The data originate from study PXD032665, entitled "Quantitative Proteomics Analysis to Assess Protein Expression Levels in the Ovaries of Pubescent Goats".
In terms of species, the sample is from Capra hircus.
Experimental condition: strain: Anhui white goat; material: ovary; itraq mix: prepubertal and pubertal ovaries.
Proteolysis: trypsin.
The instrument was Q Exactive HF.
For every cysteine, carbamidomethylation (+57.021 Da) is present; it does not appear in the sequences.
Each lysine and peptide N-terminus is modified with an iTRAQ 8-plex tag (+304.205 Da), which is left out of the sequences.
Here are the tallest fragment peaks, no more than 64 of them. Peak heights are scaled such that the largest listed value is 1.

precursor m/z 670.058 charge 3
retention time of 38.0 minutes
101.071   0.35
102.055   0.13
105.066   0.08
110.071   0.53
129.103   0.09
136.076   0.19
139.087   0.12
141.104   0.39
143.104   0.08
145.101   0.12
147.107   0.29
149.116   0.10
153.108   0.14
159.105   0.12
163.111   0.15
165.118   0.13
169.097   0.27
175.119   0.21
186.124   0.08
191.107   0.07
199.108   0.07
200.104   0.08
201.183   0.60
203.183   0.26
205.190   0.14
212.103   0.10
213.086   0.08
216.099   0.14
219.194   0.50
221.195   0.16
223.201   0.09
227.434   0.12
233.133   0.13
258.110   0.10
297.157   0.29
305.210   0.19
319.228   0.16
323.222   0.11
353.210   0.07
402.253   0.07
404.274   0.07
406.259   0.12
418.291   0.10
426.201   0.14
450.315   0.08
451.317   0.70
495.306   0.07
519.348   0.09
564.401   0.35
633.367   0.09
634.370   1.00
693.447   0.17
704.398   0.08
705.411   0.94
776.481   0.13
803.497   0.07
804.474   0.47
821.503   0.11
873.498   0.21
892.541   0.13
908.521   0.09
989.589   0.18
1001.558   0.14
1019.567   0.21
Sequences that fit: no confident match
Measured neutral mass: 2007.152 Da